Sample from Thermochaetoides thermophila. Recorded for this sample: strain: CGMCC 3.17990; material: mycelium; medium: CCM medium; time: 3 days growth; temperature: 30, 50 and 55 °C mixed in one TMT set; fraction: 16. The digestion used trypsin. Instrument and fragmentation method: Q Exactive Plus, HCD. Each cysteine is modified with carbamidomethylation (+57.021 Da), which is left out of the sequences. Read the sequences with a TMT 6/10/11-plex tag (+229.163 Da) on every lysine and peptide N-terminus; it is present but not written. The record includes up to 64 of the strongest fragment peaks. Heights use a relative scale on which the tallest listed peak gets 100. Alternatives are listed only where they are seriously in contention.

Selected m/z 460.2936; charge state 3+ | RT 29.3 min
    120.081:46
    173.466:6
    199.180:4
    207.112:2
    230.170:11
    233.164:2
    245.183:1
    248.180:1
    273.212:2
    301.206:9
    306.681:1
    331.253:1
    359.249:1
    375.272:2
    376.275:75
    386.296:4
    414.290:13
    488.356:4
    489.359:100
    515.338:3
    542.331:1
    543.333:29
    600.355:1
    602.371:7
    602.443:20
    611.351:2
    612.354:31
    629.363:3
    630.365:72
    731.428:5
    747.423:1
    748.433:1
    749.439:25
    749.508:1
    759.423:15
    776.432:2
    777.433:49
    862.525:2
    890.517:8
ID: AIESFIIK (0.99)
Chemical formula: C60[13C]8H113N11[15N]2O16; Monoisotopic mass: 1377.8637 Da; Precursor error: -3.4 ppm; Share of listed intensity explained: 93%; Backbone bonds with an ion: 7 of 7; Neutral mass: 1377.859 Da; Order not fixed by the main ion series: none
Peak identities: 376.275 [y1]; 489.359 [y2]; 245.183 [y2++]; 602.443 [y3]; 749.508 [y4]; 301.206 [b1]; 414.290 [b2]; 543.333 [b3]; 630.365 [b4]; 777.433 [b5]; 890.517 [b6]; 359.249 [y1-NH3]; 612.354 [b4-H2O]; 759.423 [b5-H2O]; 273.212 [a1]; 386.296 [a2]; 515.338 [a3]; 602.371 [a4]; 749.439 [a5]; 862.525 [a6]; 120.081 [F immonium]; 230.170 [intact tag]